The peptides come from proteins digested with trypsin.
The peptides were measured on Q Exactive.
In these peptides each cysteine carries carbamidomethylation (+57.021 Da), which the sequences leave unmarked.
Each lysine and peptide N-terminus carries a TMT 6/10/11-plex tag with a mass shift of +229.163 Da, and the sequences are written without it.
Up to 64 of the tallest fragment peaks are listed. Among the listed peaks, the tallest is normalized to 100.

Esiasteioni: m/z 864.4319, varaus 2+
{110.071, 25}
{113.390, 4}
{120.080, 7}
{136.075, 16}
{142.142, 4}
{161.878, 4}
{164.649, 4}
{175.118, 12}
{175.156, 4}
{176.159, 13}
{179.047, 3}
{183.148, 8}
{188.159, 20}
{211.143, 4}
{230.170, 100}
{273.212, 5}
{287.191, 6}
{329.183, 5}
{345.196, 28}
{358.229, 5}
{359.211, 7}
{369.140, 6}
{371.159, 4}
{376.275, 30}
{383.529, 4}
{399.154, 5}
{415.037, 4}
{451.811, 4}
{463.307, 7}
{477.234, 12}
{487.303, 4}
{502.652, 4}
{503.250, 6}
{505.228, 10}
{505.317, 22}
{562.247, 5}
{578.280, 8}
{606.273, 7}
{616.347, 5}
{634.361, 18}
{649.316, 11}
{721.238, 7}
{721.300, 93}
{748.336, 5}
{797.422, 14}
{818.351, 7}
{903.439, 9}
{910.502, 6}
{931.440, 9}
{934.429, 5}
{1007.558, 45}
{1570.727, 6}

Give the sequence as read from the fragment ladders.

The precursor sits at m/z 864.4319 with charge 2+, so the neutral mass is 1726.849 Da.

y ladder (C-terminus first), start = water + proton (19.018):
y1 376.275: +357.257 = K(+229.16)
y2 505.317: +129.042 = E
y3 634.361: +129.044 = E
y4 797.422: +163.061 = Y
y5 910.502: +113.080 = L/I
y6 1007.558: +97.056 = P
Remaining mass between the last y ion and MH+: 720.30 = a stretch that the mass alone does not identify

b series | from N-terminus | start H+ (1.007):
b1 345.196: +344.189 = D with the terminal +229.16
b2 505.228: +160.032 = C(+57.02)
b3 606.273: +101.045 = T
b4 721.300: +115.027 = D
b5 818.351: +97.051 = P
b6 931.440: +113.089 = L/I

Match: DCTDPLYEEK, calculated mass 1726.849 Da. Note that the steps do not separate L from I.

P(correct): 0.99
Annotation: imm(Y) = 136.075, int PL-CO = 183.148, int PL = 211.143, intact tag = 230.170, b1 = 345.196, y1 = 376.275, a2 = 477.234, y2-H2O = 487.303, int PLYE = 503.250, b2 = 505.228, y2 = 505.317, a3 = 578.280, b3 = 606.273, y3-H2O = 616.347, y3 = 634.361, b4 = 721.300, y4 = 797.422, b5 = 818.351, a6 = 903.439, y5 = 910.502, b6 = 931.440, y6 = 1007.558